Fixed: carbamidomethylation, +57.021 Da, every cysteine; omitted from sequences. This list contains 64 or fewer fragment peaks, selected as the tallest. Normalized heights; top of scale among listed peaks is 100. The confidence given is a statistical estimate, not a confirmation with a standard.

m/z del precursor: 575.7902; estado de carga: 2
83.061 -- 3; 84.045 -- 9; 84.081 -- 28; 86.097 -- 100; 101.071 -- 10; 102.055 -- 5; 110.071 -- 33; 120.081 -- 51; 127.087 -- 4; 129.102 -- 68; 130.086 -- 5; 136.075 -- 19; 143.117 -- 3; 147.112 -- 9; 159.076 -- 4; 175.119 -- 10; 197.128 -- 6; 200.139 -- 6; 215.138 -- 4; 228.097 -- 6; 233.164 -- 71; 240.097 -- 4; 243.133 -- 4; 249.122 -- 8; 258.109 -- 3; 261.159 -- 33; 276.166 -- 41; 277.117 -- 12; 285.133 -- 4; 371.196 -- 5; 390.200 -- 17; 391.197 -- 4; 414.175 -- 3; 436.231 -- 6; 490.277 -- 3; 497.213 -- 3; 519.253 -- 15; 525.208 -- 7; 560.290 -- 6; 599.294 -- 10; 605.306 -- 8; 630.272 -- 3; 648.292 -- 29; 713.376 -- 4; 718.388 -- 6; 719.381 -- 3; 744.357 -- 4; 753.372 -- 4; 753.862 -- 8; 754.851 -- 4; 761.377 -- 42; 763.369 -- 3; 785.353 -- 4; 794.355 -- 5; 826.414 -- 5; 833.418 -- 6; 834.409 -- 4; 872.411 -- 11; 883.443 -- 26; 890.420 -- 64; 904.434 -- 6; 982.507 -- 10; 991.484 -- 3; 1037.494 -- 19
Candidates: {"IFEIEQDTR": "high, 99%"}
Elemental formula: C50H79N13O18 | Theoretical neutral mass: 1149.5666 Da | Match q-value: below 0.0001 | Protein match: Adenylosuccinate lyase (BATR1942_00745, A0ABM5LTJ1) | Protein's organism: Bacillus atrophaeus | Observed mass: 1149.566 Da
Annotated peaks: 84.05 -> imm E-H2O; 86.10 -> imm L/I; 101.07 -> imm Q; 102.06 -> imm E; 120.08 -> imm F; 175.12 -> y1; 215.14 -> internal-EI-CO; 233.16 -> a2; 240.10 -> internal-EQ-H2O; 243.13 -> internal-EI; 249.12 -> internal-FE-CO; 258.11 -> internal-EQ; 261.16 -> b2; 276.17 -> y2; 277.12 -> internal-FE; 390.20 -> b3; 391.20 -> y3; 519.25 -> y4; 648.29 -> y5; 744.36 -> y6-NH3; 761.38 -> y6; 872.41 -> y7-H2O; 890.42 -> y7; 1037.49 -> y8
Apparently also in the isolation window: AKQEFHVGNLYFNR (3+, m/z 574.96): 200.14 -> b2; 436.23 -> y3; 599.29 -> y4; 826.41 -> y6; 883.44 -> y7; 982.51 -> y8

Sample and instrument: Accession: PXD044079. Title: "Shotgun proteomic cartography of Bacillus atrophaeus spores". Sample organism: Bacillus atrophaeus ATCC 9372. Conditions of this sample: strain: ATCC 9372; material: spores; extract: SDS-PAGE single band, trypsin digest. The sample was digested using trypsin. What were the spectra measured on? Q Exactive HF.